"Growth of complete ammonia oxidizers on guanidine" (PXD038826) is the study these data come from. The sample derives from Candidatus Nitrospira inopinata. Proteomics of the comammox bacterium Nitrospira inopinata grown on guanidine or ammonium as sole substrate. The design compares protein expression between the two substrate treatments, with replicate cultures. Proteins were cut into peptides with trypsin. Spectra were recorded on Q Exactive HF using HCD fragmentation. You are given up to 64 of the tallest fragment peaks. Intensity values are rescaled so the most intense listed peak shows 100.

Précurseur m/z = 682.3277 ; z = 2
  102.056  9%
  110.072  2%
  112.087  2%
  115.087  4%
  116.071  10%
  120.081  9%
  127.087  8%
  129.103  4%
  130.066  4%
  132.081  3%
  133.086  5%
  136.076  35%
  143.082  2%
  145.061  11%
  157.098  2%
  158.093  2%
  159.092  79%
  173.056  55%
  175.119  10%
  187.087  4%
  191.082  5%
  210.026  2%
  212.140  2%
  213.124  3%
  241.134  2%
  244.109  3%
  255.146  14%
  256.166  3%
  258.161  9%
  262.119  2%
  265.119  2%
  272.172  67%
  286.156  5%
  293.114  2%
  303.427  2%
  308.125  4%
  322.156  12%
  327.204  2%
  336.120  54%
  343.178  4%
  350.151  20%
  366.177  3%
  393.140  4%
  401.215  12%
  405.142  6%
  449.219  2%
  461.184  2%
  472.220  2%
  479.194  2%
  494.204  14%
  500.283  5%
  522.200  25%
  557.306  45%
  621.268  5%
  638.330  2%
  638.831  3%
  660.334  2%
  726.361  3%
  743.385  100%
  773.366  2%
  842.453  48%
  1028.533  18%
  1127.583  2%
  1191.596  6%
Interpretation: [Carbamyl]-EYWVWGVEPR, probability 90%
PTMs: carbamylation on the N-terminus
Theoretical neutral mass: 1362.6357 Da
Intensity explained: 87%
Cleavages seen: 9 of 9
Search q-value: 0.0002
Protein match: Putative Iron(III) dicitrate transport protein FecA (NITINOP_1884, A0A0S4KUJ1)
Location: 391-400
Taxon: Candidatus Nitrospira
Neutral mass: 1362.641 Da
Interpreted peaks:
ion	m/z
y(6)	743.385
W immonium	159.092
y(2)	272.172
b(1)	173.056
b(2)	336.120
y(7)	842.453
y(5)	557.306
Y immonium	136.076
b(3)	522.200
int. YW	350.151
y(8)	1028.533
a(3)	494.204
y(2)-17	255.146
int. YW-28	322.156
y(3)	401.215
a(1)	145.061
y(1)	175.119
int. WV-28	258.161
E immonium	102.056
y(9)	1191.596
int. WV	286.156
b(4)	621.268
y(4)	500.283
int. GV-28	129.103
int. VWG	343.178
a(2)	308.125
y(6)-17	726.361
int. WG	244.109
y(1)-17	158.093
int. WGVE	472.220
int. GV	157.098
int. YWV	449.219
R-17 immonium	112.087